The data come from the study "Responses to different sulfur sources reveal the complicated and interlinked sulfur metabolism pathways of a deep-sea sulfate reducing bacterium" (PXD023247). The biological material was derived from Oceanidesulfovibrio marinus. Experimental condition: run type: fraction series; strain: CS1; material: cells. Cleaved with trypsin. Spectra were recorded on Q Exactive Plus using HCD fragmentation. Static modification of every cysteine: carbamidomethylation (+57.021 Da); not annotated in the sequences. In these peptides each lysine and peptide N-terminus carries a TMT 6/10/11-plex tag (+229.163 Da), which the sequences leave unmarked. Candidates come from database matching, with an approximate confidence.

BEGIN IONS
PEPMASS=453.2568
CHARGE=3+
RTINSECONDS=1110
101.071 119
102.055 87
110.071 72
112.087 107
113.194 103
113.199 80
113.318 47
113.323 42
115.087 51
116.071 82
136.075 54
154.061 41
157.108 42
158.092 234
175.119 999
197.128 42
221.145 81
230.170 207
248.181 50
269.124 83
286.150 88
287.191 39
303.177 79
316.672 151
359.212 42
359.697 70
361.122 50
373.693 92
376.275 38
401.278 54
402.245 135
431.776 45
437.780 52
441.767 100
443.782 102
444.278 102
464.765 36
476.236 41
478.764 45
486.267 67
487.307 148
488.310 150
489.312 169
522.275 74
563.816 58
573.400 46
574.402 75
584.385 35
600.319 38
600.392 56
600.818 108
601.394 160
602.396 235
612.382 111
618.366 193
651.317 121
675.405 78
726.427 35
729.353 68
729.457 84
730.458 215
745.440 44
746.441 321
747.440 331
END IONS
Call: MDRNPIVAGR
Est. probability: 99%
PTMs: only the fixed ones
Calculated monoisotopic mass: 1356.7499 Da
Precursor error: -1.0 ppm
Source protein: MEMO1 family protein DQK91_09800 (amrB, A0A6P1ZI51)
Location: 1-10
Species: Oceanidesulfovibrio marinus
Observed mass: 1356.749 Da
Residues whose order the peaks leave open: M1-D2, P5-I6
Peak labels: 175.12 y1 | 158.09 y1-NH3 | 230.17 intact tag | 316.67 b3 2+ | 402.25 y4 | 612.38 y6 | 112.09 R-NH3 immonium | 441.77 y8 2+ | 373.69 b4 2+ | 286.15 y3-NH3 | 303.18 y3 | 729.35 b4-NH3 | 563.82 b8 2+ | 478.76 b6 2+ | 157.11 y1-H2O | 476.24 b2 | 726.43 y7